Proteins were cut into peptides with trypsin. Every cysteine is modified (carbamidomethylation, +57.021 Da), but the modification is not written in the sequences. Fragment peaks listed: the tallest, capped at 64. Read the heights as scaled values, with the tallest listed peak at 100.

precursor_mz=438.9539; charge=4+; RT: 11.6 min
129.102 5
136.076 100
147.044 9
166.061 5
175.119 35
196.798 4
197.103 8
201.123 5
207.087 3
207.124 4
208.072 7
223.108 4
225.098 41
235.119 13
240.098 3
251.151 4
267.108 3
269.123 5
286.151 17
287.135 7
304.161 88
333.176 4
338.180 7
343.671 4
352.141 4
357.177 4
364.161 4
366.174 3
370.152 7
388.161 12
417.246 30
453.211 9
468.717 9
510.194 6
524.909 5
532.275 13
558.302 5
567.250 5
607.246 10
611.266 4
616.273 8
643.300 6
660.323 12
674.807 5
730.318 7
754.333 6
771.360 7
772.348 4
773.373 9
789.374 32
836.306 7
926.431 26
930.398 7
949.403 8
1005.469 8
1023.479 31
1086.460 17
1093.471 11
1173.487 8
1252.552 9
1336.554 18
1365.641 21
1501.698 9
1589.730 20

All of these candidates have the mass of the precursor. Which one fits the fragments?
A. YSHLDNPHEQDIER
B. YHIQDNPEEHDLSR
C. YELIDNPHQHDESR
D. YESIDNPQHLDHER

A, namely YSHLDNPHEQDIER.

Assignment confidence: confident, 99%
Peaks accounted for: y1 +R (175.119) | y2 +E (304.161) | y3 +I (417.246) | y4 +D (532.275) | y5 +Q (660.323) | y6 +E (789.374) | y7 +H (926.431) | y8 +P (1023.479) | y10 +DN (1252.552) | y11 +L (1365.641) | y13 +SH (1589.730) | b3 +YSH (388.161) | b5 +LD (616.273) | b6 +N (730.318) | b9 +PHE (1093.471) | b10++ +Q (611.266) | b11 +D (1336.554) | y2-H2O (286.151) | y2-NH3 (287.135) | y5-NH3 (643.300) | y6-H2O (771.360) | y6-NH3 (772.348) | y8-H2O (1005.469) | y11-NH3++ (674.807) | b3-H2O (370.152) | a2 (223.108) | SH-CO internal (197.103) | SH-H2O internal (207.087) | PH-CO internal (207.124) | SH internal (225.098) | PH internal (235.119) | HL internal (251.151) | HE internal (267.108) | SHL internal (338.180) | QDI internal (357.177) | PHE internal (364.161) | HLD internal (366.174) | SHLD internal (453.211) | HEQD internal (510.194) | PHEQD internal (607.246) | immonium Y (136.076)